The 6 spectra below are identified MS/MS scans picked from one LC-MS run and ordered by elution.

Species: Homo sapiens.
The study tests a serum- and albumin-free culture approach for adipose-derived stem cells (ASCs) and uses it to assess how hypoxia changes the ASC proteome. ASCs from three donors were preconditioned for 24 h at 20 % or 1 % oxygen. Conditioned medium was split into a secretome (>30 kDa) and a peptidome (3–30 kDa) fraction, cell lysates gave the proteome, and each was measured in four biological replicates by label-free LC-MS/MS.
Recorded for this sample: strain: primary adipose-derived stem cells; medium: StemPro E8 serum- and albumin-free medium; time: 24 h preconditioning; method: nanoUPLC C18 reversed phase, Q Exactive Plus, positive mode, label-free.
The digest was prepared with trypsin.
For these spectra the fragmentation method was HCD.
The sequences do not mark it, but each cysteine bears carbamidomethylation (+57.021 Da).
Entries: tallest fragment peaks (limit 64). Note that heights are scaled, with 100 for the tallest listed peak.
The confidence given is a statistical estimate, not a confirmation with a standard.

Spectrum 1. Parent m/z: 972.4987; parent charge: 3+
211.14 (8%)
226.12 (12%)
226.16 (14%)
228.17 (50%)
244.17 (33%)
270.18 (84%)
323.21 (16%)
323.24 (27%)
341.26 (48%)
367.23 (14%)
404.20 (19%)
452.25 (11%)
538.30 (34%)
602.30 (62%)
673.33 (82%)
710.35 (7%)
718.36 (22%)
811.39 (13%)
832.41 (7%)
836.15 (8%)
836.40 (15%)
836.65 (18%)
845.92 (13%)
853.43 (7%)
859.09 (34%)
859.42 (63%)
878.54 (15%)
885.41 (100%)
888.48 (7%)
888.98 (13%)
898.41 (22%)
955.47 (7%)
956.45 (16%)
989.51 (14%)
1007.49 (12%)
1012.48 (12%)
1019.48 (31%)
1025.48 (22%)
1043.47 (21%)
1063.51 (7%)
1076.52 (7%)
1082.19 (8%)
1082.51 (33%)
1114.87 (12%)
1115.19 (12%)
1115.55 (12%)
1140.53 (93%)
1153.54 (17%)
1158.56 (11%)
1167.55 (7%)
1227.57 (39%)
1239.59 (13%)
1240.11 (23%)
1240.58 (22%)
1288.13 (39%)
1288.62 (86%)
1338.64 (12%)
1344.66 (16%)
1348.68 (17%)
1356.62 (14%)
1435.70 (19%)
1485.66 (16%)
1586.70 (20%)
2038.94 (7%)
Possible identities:
1) VKLPPKSQPPEKTEESPSAPDAPTCPK [99%]
Peak identities: 244.17: y2, 404.20: y3, 602.30: y5, 673.33: y6, 885.41: y8, 956.45: y9, 1043.47: y10, 1140.53: y11, 1227.57: y12, 1356.62: y13, 1485.66: y14, 1586.70: y15, 1019.48: y19++, 1239.59: y23++, 1288.13: y24++, 859.09: y24+++, 1344.66: y25++, 228.17: b2, 341.26: b3, 878.54: b8, 888.48: b16++, 226.16: y2-H2O, 1025.48: y10-H2O, 211.14: b2-NH3, 323.24: b3-H2O, 367.23: b7-NH3++, 226.12: int. QP, 323.21: int. PPK, 452.25: int. PPEK, 538.30: int. PPKSQ, 859.42: y24+++ iso1, 888.98: b16++ iso1

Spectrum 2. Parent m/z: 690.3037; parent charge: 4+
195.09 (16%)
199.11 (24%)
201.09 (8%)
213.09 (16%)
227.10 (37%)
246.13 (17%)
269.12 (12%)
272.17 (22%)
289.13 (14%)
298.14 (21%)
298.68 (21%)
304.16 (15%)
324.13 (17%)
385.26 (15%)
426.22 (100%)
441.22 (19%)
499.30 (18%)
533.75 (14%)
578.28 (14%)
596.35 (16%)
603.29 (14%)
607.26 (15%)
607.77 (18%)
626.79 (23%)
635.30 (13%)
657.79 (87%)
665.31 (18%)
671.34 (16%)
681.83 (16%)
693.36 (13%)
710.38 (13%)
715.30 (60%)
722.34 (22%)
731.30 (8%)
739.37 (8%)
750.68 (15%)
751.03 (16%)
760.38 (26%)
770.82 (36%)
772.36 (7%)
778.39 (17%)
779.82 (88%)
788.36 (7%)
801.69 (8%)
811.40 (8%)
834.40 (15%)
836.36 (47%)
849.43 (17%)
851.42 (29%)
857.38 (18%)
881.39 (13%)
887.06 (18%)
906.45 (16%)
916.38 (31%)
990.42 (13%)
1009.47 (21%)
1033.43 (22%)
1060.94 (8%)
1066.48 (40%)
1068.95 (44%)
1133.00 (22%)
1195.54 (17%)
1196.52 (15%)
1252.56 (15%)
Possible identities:
1) VAEGHKASFCLEDTSCDYGYHRR [90%]
Peak identities: 851.42: y6, 426.22: y6++, 607.26: y9++, 657.79: y10++, 715.30: y11++, 779.82: y12++, 836.36: y13++, 916.38: y14++, 1033.43: y16++, 1068.95: y17++, 1133.00: y18++, 887.06: y22+++, 693.36: b7, 665.31: b12++, 671.34: y5-NH3, 834.40: y6-NH3, 770.82: y12-H2O++, 195.09: int. GH, 201.09: int. AE, 324.13: int. EGH, 607.77: y9++ iso1

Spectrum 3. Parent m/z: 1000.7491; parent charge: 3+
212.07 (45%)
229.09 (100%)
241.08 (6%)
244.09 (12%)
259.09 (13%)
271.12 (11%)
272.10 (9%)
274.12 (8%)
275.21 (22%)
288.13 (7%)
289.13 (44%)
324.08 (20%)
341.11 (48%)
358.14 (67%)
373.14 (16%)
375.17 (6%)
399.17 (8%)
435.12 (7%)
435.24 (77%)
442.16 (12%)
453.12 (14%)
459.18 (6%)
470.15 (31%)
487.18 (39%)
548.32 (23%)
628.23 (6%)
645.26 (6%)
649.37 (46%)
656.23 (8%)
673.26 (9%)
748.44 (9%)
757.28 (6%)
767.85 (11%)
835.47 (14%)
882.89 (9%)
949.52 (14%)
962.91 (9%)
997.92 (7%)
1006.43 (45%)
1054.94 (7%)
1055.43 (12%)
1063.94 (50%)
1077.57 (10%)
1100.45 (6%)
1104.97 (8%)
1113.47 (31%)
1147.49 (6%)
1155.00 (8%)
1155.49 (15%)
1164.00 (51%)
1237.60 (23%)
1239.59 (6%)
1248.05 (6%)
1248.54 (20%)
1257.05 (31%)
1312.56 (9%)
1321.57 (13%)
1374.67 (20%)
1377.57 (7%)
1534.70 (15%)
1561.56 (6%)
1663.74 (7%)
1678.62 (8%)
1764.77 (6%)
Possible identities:
1) NNEEWTVDSCTECHCQNSVTICKK via the M+1 peak [90%]
Peak identities: 275.21: y2, 435.24: y3, 548.32: y4, 649.37: y5, 748.44: y6, 835.47: y7, 949.52: y8, 1077.57: y9, 1237.60: y10, 1374.67: y11, 1534.70: y12, 767.85: y12++, 1663.74: y13, 1764.77: y14, 882.89: y14++, 962.91: y15++, 1006.43: y16++, 1063.94: y17++, 1113.47: y18++, 1164.00: y19++, 1257.05: y20++, 1321.57: y21++, 229.09: b2, 358.14: b3, 487.18: b4, 673.26: b5, 997.92: y16-NH3++, 1054.94: y17-H2O++, 1055.43: y17-NH3++, 1104.97: y18-NH3++, 1155.00: y19-H2O++, 1155.49: y19-NH3++, 1248.54: y20-NH3++, 1312.56: y21-H2O++, 1377.57: y22-NH3++, 212.07: b2-NH3, 341.11: b3-NH3, 470.15: b4-NH3, 656.23: b5-NH3, 757.28: b6-NH3, 459.18: a4, 645.26: a5, 241.08: int. EE-H2O, 244.09: int. NE, 259.09: int. EE, 274.12: int. IC, 288.13: int. WT, 289.13: int. CK, 373.14: int. NEE, 375.17: int. TIC

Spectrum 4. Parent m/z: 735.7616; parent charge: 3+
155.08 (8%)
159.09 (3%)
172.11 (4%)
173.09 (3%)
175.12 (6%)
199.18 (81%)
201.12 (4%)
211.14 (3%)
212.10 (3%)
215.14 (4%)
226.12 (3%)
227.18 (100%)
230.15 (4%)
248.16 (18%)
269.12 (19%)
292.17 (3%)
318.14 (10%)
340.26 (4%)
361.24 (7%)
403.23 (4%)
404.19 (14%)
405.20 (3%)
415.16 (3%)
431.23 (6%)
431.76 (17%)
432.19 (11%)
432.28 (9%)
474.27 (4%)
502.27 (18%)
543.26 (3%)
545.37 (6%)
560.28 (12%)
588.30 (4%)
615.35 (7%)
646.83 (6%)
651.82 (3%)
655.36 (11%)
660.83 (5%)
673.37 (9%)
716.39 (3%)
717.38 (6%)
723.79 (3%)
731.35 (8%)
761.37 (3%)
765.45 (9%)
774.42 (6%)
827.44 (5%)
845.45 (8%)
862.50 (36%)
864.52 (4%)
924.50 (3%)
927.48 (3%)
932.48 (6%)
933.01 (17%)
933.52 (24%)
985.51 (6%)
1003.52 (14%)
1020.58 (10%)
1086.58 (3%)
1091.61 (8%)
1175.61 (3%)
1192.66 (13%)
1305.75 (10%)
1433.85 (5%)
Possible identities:
1) LLIPGNYKLTASAPGYLAITK via the M+1 peak [90%]
Peak identities: 248.16: y2, 361.24: y3, 432.28: y4, 545.37: y5, 765.45: y7, 862.50: y8, 431.76: y8++, 1020.58: y10, 1091.61: y11, 1192.66: y12, 1305.75: y13, 1433.85: y14, 933.01: y18++, 227.18: b2, 340.26: b3, 230.15: y2-H2O, 924.50: y18-NH3++, 199.18: a2, 155.08: int. PG, 173.09: int. TA, 211.14: int. IP, 215.14: int. LT, 226.12: int. APG, 269.12: int. PGN, 292.17: int. YK, 318.14: int. PGY, 431.23: int. PGYL, 432.19: int. PGNY, 502.27: int. PGYLA, 560.28: int. PGNYK, 615.35: int. PGYLAI, 673.37: int. PGNYKL, 933.52: y18++ iso1

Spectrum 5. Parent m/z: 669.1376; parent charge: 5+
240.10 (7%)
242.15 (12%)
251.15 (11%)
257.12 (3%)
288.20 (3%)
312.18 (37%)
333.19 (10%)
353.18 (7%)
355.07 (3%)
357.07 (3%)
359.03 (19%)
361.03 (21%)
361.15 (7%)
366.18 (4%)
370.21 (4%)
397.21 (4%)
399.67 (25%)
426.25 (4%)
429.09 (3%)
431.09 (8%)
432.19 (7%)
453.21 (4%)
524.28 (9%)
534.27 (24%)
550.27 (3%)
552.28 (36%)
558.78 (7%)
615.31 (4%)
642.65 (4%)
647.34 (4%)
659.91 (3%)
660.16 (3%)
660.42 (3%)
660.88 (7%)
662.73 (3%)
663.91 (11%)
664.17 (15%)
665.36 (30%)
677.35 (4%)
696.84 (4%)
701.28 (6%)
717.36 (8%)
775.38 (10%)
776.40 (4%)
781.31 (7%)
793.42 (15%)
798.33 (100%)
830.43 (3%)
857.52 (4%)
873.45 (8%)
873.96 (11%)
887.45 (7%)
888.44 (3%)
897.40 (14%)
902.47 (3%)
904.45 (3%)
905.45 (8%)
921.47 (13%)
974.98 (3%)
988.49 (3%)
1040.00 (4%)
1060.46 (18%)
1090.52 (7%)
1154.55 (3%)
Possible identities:
1) HLDSVLQQLQTEVYRGAQTLYVPNCDHR via the M+1 peak [85%]
Peak identities: 312.18: y2, 701.28: y5, 798.33: y6, 399.67: y6++, 897.40: y7, 1060.46: y8, 974.98: y16++, 251.15: b2, 366.18: b3, 453.21: b4, 552.28: b5, 665.36: b6, 333.19: b6++, 793.42: b7, 397.21: b7++, 921.47: b8, 781.31: y6-NH3, 534.27: b5-H2O, 776.40: b7-NH3, 904.45: b8-NH3, 524.28: a5, 242.15: int. LQ, 257.12: int. QQ, 370.21: int. LQQ

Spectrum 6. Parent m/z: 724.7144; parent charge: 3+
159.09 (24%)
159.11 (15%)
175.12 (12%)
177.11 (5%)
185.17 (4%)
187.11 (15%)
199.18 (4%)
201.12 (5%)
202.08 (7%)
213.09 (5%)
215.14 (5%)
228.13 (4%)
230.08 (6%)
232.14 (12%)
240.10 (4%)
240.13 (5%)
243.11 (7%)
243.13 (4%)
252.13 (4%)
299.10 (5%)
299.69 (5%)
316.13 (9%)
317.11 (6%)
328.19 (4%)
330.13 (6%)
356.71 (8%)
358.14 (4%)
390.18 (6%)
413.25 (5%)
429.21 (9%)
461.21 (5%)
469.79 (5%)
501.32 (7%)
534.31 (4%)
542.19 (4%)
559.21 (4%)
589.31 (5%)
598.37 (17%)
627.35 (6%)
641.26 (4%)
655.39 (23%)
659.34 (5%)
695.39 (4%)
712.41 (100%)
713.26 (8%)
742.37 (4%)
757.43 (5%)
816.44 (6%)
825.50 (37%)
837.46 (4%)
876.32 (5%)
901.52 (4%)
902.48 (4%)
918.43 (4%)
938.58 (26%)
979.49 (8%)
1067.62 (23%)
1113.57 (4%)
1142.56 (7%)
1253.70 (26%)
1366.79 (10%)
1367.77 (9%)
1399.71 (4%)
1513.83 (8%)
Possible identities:
1) VSNDNQFLWELIGGPPKTR via the M+1 peak [90%]
Peak identities: 175.12: y1, 501.32: y4, 598.37: y5, 299.69: y5++, 655.39: y6, 712.41: y7, 356.71: y7++, 825.50: y8, 413.25: y8++, 938.58: y9, 469.79: y9++, 1067.62: y10, 1253.70: y11, 627.35: y11++, 1366.79: y12, 757.43: y13++, 187.11: b2, 918.43: b8, 641.26: b6-NH3, 159.11: a2, 202.08: int. SN, 215.14: int. EL-CO, 228.13: int. IGG, 230.08: int. ND, 243.11: int. NQ, 243.13: int. EL, 252.13: int. GPP, 316.13: int. WE, 317.11: int. SND, 358.14: int. DNQ, 390.18: int. NQF, 429.21: int. LWE, 159.09: immonium W